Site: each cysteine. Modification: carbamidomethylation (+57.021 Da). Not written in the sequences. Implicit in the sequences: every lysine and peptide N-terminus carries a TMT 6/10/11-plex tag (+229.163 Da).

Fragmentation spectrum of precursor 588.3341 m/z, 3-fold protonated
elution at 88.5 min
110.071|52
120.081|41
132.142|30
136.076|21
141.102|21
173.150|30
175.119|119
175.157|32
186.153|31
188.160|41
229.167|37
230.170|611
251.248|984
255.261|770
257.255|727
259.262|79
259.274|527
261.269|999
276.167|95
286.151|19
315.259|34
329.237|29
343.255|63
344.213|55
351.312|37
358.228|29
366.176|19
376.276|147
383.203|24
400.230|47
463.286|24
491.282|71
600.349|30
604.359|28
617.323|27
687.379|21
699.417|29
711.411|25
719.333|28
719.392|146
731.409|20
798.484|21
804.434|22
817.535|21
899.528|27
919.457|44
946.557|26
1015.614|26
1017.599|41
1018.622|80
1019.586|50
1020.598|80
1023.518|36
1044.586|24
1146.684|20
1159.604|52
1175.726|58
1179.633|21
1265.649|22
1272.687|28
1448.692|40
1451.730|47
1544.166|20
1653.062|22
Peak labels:
immonium F 120.081
y1 175.119
whole tag 230.170
y2-NH3 286.151
b1 344.213
y3-NH3 383.203
y3 400.230
a2 463.286
b2 491.282
b3 604.359
b4 719.392
b6 919.457
y7 1044.586
y8 1159.604
y9 1272.687
Top hit: NFLDAESKPQR - 0.90
Mods: only the fixed ones
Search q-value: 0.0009
Order not fixed by the main ion series: A5-E6, S7-K8, P9-Q10

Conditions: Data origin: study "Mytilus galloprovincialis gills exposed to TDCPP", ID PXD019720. Organism of origin: Mytilus galloprovincialis. Proteolysis was carried out with trypsin. The data come from LTQ Orbitrap Elite.